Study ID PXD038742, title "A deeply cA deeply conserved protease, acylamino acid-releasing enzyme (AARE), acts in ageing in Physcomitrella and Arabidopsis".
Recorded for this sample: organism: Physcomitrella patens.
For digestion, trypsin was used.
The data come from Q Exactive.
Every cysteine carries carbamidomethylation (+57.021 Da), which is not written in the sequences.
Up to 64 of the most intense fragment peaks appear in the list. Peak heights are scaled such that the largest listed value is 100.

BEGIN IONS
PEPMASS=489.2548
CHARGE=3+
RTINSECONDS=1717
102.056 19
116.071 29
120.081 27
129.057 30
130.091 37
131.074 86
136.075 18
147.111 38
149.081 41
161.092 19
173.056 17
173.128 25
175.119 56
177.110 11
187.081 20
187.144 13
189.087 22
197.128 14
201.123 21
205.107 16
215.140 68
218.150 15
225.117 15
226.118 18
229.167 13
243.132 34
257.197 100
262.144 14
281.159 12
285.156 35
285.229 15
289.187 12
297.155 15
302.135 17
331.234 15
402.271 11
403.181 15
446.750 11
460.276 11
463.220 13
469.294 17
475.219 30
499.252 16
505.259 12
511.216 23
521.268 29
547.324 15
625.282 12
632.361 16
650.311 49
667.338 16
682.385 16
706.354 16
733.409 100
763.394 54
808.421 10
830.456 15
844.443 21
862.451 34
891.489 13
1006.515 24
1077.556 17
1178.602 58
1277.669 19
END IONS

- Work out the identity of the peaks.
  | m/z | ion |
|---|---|
| 175.119 | y1 |
| 521.268 | y5 |
| 650.311 | y6 |
| 763.394 | y7 |
| 891.489 | y8 |
| 1006.515 | y9 |
| 1077.556 | y10 |
| 1178.602 | y11 |
| 1277.669 | y12 |
| 189.087 | b2 |
| 161.092 | a2 |
| 102.056 | E immonium |

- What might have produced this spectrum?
  STVTADKLESTASR
How sure: 0.99
Other possibilities: -
Likely co-fragmented peptide: IETTEALAK, 2+, precursor 488.27. Ions: y2 218.150, b2 243.132, y3 331.234, y4 402.271, y6 632.361, y7 733.409, y8 862.451